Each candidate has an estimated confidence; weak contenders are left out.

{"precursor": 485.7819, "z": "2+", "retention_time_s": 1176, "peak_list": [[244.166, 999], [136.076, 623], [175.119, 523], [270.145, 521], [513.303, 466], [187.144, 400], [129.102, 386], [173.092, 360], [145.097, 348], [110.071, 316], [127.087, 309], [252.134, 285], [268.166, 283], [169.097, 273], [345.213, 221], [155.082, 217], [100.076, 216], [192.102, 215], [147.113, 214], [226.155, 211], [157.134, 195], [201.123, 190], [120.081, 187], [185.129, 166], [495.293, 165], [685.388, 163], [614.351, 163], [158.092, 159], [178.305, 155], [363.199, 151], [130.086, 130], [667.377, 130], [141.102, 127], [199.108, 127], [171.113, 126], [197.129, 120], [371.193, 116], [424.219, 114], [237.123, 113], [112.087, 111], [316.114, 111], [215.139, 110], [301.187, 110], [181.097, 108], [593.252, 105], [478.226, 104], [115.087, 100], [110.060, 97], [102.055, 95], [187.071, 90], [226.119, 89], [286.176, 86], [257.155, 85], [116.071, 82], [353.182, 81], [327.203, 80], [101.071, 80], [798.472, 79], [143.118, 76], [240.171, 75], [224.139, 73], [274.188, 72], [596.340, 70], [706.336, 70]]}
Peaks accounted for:
147.113,y1
244.166,y2
345.213,y3
513.303,y5
257.155,y5^2
614.351,y6
685.388,y7
798.472,y8
173.092,b2
286.176,b3
129.102,y1-H2O
130.086,y1-NH3
226.155,y2-H2O
327.203,y3-H2O
495.293,y5-H2O
596.340,y6-H2O
667.377,y7-H2O
155.082,b2-H2O
268.166,b3-H2O
145.097,a2
252.134,int. ATP-H2O
270.145,int. ATP
371.193,int. TPAT
Possible sequences:
- ATLATPATPK, probability 0.99
PTMs: none
Calculated monoisotopic mass: 969.5495 Da
Precursor mass error: -0.3 ppm
Matched intensity: 47%
Bond coverage: 7 of 9
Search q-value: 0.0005
Protein match: Calponin-homology (CH) domain-containing protein (O3P69_019218, A0AAW0SWZ8)
Location: 1234-1243
Taxon: Scylla paramamosain
Neutral mass: 969.549 Da
Order not shown by the fragments: A1-T2, P6-A7

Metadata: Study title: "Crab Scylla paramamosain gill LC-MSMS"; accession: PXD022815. The sample comes from Scylla paramamosain. Enzyme: trypsin. Instrument: Orbitrap Fusion Lumos, HCD.